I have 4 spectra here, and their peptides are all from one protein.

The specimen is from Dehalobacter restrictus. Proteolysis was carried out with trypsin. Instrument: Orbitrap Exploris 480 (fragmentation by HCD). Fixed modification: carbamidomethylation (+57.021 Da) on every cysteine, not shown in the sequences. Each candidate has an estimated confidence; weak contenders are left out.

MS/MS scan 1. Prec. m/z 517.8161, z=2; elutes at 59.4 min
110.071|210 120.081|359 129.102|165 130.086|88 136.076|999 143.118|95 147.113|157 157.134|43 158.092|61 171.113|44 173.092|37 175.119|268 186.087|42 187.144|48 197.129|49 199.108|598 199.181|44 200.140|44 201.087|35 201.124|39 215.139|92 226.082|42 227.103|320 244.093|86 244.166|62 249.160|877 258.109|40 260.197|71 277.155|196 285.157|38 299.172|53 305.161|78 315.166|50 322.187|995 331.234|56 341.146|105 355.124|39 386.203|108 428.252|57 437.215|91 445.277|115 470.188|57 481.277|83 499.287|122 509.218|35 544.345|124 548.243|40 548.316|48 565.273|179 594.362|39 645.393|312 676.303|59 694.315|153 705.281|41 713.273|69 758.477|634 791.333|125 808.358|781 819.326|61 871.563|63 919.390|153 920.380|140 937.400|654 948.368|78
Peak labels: 129.10 y1-18; 130.09 y1-17; 136.08 imm Y; 147.11 y1; 249.16 a2; 260.20 y2; 277.16 b2; 285.16 int VNA; 299.17 int NAL; 315.17 int TVN; 331.23 y3; 386.20 int TVNA; 428.25 y4-17; 445.28 y4; 544.35 y5; 645.39 y6; 758.48 y7; 871.56 y8
Best candidate: YIITVNALK (confidence 99%)

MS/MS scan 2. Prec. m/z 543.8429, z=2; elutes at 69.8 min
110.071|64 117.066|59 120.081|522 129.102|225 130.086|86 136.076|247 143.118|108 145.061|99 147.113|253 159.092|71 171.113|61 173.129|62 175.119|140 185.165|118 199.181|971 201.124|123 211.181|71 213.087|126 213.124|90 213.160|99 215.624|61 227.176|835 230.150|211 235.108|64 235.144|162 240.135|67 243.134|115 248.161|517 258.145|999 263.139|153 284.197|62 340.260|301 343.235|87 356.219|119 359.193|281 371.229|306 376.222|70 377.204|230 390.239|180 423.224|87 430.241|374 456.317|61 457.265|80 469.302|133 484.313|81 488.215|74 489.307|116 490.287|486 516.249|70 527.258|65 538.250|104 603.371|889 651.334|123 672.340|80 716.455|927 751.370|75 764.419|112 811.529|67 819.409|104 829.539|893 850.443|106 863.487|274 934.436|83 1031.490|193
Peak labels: 117.07 a2; 129.10 y1-18; 130.09 y1-17; 143.12 int GI-28; 145.06 b2; 147.11 y1; 171.11 int GI; 199.18 int IL-28; 227.18 int IL; 230.15 a3; 240.14 b3-18; 243.13 int LE; 248.16 y2; 258.15 b3; 284.20 int GIL; 340.26 int ILI; 343.24 a4; 356.22 int LLE; 359.19 y3-18; 371.23 b4; 377.20 y3; 456.32 a5; 457.27 int LLET; 469.30 int ILLE; 484.31 b5; 490.29 y4; 603.37 y5; 716.46 y6; 811.53 y7-18; 829.54 y7
Best candidate: SGILILLETK (confidence 99%)

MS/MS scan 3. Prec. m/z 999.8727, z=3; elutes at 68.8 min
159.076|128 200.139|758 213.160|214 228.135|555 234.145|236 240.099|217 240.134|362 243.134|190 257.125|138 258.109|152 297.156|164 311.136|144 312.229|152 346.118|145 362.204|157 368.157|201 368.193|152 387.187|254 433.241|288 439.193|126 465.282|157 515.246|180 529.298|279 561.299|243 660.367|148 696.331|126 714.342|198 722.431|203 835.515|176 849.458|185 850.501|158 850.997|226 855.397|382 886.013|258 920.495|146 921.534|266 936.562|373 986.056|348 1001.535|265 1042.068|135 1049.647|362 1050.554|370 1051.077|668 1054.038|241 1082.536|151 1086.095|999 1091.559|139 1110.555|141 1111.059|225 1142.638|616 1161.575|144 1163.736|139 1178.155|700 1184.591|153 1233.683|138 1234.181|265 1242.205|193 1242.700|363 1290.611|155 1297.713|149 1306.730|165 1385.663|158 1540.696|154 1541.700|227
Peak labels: 234.15 y2; 240.13 b3-18; 257.13 int AAGG; 312.23 int VLV; 362.20 y3; 387.19 b4; 433.24 y4; 515.25 b5; 561.30 y5; 660.37 y6; 696.33 b7-18; 714.34 b7; 850.50 y16^2+; 851.00 y16^2+ 13C; 886.01 y17^2+; 921.53 y18^2+; 986.06 y19^2+; 1042.07 y20-17^2+; 1086.10 y21^2+; 1142.64 y22^2+; 1178.16 y23^2+; 1233.68 y24-17^2+; 1234.18 y24-17^2+ 13C
Best candidate: GSIEQQALAEEAAGGAYIRPIVLVQAQSK (confidence 99%)

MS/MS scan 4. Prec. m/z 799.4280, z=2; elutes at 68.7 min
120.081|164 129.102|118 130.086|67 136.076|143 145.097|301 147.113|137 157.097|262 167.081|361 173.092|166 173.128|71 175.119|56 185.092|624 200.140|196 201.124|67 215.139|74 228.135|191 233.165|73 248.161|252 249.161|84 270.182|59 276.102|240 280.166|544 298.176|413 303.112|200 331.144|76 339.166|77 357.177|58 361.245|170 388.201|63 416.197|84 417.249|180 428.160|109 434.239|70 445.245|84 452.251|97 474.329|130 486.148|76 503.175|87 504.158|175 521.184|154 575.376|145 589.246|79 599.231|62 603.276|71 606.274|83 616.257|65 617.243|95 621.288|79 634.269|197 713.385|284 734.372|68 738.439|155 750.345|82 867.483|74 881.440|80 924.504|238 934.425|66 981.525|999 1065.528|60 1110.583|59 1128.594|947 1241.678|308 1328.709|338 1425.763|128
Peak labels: 120.08 imm F; 129.10 y1-18; 130.09 y1-17; 136.08 imm Y; 145.10 a2; 147.11 y1; 157.10 int PS-28; 167.08 int PS-18; 173.09 b2; 173.13 int SL-28; 185.09 int PS; 201.12 int SL; 215.14 int TL; 248.16 y2; 280.17 int PSL-18; 298.18 int PSL; 339.17 b4-18; 357.18 b4; 361.25 y3; 445.25 int PSLF; 452.25 b5-18; 474.33 y4; 575.38 y5; 713.39 y13^2+; 738.44 y6; 867.48 y7; 924.50 y8; 981.53 y9; 1110.58 y10-18; 1128.59 y10; 1241.68 y11; 1328.71 y12; 1425.76 y13
Best candidate: TAPSLFGGEYTLLTK (confidence 99%)

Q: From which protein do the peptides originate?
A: Restriction endonuclease (GQ588_03695, A0A857DEX7).

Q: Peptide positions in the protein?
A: GSIEQQALAEEAAGGAYIRPIVLVQAQSK (289-317), YIITVNALK (366-374), TAPSLFGGEYTLLTK (565-579), SGILILLETK (802-811).

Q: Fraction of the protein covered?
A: Covered residues: 63/867 (7%).